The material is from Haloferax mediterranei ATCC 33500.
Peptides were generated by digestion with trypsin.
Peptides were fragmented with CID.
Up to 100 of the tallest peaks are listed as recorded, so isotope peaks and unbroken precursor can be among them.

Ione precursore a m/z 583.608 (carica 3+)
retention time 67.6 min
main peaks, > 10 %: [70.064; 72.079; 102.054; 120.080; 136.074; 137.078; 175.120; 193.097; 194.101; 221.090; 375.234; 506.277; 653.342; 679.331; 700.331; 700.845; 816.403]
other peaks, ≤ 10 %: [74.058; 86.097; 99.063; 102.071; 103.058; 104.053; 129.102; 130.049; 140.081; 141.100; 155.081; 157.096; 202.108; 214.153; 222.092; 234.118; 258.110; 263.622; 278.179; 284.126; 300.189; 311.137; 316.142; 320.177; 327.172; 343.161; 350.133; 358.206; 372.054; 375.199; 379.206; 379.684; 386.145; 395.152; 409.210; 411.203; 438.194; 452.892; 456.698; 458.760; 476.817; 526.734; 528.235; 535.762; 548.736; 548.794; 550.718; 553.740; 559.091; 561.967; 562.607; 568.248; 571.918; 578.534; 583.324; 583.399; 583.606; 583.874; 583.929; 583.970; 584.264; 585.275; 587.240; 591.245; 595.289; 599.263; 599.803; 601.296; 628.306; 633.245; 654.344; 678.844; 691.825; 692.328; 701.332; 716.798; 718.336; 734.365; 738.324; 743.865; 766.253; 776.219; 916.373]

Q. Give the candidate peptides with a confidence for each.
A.
1. GYEPADK[+43.0058]EYFMTVR (90%)

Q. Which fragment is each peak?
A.
175.120: y1
375.234: y3
506.277: y4
653.342: y5
327.172: y5 2+
816.403: y6
700.331: y11 2+
221.090: b2
350.133: b3
633.245: b6
548.736: b9 2+
738.324: b12 2+
358.206: y3-NH3
691.825: y11-NH3 2+
916.373: b8-NH3
193.097: a2
311.137: int YF
584.264: int PADK[+43.0058]E
70.064: imm P
72.079: imm V
102.054: imm E
104.053: imm M
120.080: imm F
136.074: imm Y
103.058: imm E iso1
194.101: a2 iso1
222.092: b2 iso1
654.344: y5 iso1
692.328: y11-NH3 2+ iso1

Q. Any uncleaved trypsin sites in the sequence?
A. None.